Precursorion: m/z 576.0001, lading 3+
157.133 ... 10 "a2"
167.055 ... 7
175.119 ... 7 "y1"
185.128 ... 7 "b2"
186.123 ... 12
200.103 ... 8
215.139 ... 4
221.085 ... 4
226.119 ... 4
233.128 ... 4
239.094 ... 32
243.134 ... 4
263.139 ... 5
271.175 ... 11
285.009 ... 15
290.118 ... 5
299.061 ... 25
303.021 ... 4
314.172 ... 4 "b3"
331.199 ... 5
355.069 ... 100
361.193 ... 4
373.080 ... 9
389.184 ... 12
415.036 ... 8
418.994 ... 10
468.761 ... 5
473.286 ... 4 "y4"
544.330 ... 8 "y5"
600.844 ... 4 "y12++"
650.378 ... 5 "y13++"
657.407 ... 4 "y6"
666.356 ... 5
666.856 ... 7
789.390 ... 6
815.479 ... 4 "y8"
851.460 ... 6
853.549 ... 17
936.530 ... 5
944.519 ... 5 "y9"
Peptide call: AIELVAGKESAIAQVAR (99%)
Elemental formula: C75H132N22O24
Calculated monoisotopic mass: 1724.9785 Da
Precursor mass error: -0.0 ppm
Observed mass: 1724.978 Da

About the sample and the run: The material is from Nicotiana benthamiana. Conditions of this sample: material: leaf. Peptides were produced with trypsin as the protease. Instrument: Q Exactive; fragmentation: HCD.